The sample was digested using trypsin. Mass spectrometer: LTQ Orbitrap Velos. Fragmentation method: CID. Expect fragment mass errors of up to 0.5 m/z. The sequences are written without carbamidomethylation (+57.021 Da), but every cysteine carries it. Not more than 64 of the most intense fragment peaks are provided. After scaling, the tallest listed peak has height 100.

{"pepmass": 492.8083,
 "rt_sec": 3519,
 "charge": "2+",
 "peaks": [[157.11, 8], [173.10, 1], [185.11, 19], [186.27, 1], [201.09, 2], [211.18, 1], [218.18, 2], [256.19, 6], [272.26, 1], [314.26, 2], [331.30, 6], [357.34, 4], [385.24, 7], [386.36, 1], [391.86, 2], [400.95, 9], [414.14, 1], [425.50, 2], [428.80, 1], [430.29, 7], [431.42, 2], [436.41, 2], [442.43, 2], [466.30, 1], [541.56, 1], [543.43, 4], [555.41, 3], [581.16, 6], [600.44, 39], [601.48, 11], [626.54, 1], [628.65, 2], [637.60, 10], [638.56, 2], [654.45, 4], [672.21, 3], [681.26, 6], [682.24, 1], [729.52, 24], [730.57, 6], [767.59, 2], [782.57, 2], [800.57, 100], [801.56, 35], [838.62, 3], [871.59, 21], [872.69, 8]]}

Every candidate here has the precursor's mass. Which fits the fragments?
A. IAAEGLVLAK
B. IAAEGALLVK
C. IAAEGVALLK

Result: A, IAAEGLVLAK. For the b and y ions, the match counts are 19 for A, 14 for B and 14 for C.

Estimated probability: 99%
Fragment assignments: 800.57 y(8), 600.44 y(6), 801.56 y(8) 13C, 729.52 y(7), 871.59 y(9), 185.11 b(2), 601.48 y(6) 13C, 400.95 y(8)(2+), 872.69 y(9) 13C, 157.11 a(2), 385.24 b(4), 430.29 y(4), 256.19 b(3), 730.57 y(7) 13C, 331.30 y(3), 543.43 y(5), 357.34 a(4), 654.45 b(7), 555.41 b(6), 838.62 b(9), 431.42 y(4) 13C, 201.09 y(2)-NH3, 767.59 b(8), 436.41 y(9)(2+), 442.43 b(5), 218.18 y(2), 386.36 b(4) 13C